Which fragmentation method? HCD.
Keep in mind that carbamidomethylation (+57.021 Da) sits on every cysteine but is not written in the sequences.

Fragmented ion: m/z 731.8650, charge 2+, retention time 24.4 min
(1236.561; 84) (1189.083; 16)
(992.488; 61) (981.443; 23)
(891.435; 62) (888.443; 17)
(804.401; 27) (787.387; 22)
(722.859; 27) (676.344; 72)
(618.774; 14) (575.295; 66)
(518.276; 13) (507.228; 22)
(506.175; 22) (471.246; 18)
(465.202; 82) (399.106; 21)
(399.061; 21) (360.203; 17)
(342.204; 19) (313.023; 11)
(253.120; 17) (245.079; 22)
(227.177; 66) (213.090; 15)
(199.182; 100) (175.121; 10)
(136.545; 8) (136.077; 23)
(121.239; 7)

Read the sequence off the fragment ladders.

Precursor record: m/z 731.8650 | charge 2+ | neutral mass 1461.715 Da.

y series (read from the C-terminus; start 19.018, water plus a proton):
y1 175.121: +156.103 = R
y3 360.203: +185.082 = a gap consistent with A + N, or G + Q
y5 518.276: +158.073 = a gap consistent with A + S, or G + T
y6 575.295: +57.019 = G
y7 676.344: +101.049 = T
y8 804.401: +128.057 = Q
y9 891.435: +87.034 = S
y10 992.488: +101.053 = T
y12 1236.561: +244.073 = a gap consistent with D + E, or M(+15.99) + P
From the end of the y ladder to the whole peptide (MH+): 226.16 = perhaps L/I + L/I

b ladder as read from the N-terminus, with a proton (1.007) as the base:
b2 227.177: +226.170 = perhaps L/I + L/I
b3 342.204: +115.027 = D
b4 471.246: +129.042 = E
b? 787.387: +316.141 = a gap consistent with C(+57.02) + R
b? 888.443: +101.056 = T

Together the steps give [226.170]DETSQTG[158.073][185.082]R, with each open stretch written as its mass.

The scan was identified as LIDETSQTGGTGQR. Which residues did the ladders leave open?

The gap of 226.170 is LI, calculated 226.168.
The gap of 158.073 is GT, calculated 158.069.
The gap of 185.082 is GQ, calculated 185.080.
The whole peptide comes to 1461.706 Da, against 1461.715 measured.

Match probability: 0.99
Identified fragments:
- 175.12: y1
- 360.20: y3
- 518.28: y5
- 575.30: y6
- 676.34: y7
- 804.40: y8
- 891.44: y9
- 992.49: y10
- 1236.56: y12
- 618.77: y12²⁺
- 227.18: b2
- 342.20: b3
- 471.25: b4
- 787.39: b7
- 888.44: b8
- 199.18: a2
- 722.86: prec-H2O²⁺
- 245.08: int. DE